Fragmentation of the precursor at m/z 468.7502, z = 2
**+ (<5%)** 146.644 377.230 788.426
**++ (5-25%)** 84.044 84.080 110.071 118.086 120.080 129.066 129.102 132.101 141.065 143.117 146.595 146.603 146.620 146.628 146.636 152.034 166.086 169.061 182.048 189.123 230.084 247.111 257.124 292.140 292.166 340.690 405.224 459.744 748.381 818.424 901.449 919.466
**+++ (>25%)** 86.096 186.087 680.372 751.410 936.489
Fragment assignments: imm Q-NH3 at 84.044, imm L/I at 86.096, imm H at 110.071, y1 at 132.101, b2-NH3 at 169.061, b2 at 186.087, y2 at 189.123, b3 at 257.124, internal PGH at 292.140, y6++ at 292.166, y7++ at 340.690, internal PGHL at 405.224, parent-H2O++ at 459.744, y7 at 680.372, b8 at 748.381, y8 at 751.410, parent at 936.489
Rank 1: GQAPGHLSGL
Confidence: 0.99
Formula: C40H65N13O13
Theoretical neutral mass: 935.4825 Da
Precursor error: +3.6 ppm
Backbone bonds with an ion: 5 of 9
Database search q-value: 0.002
Neutral mass: 935.486 Da
Residues the ladder does not order: G1-Q2, G5-S8

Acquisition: Sample: Homo sapiens. Experimental condition: run type: fraction series; strain: SK-N-MC expressing HLA-A*02:01; material: cells; health: Ewing sarcoma; treatment: untreated; extract: HLA class I peptides (bb7.2 immunoprecipitation); fraction: 5. The peptides under study were measured in the absence of a protease digestion step. Analysis was carried out on Orbitrap Fusion.